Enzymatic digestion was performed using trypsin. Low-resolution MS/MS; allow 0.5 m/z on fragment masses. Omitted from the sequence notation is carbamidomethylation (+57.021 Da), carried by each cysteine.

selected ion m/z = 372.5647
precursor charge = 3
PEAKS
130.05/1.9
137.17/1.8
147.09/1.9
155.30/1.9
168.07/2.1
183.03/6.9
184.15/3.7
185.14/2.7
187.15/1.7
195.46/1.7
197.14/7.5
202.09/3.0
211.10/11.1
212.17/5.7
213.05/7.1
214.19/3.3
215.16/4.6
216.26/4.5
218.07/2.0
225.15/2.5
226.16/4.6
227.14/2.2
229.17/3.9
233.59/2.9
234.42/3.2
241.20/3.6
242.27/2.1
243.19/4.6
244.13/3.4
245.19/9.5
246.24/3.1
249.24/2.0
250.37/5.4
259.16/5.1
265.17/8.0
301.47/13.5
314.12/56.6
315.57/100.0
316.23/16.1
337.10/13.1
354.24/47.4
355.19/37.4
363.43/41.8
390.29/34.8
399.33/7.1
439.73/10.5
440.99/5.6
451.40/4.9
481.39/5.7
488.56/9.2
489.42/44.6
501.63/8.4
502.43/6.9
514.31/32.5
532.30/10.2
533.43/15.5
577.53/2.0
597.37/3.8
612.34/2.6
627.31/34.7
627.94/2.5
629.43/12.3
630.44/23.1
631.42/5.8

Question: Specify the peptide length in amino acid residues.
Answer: 10 residues long.

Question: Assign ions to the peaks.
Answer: b5++ 245.19, y5++ 314.12, b4+ 390.29, y3+ 399.33, b5+ 489.42, y4+ 514.31, y5+ 627.31

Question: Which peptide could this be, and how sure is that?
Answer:
1) K[Label:13C(6)15N(2)]GPVVIDFPK[Label:13C(6)15N(2)] (confidence 85%)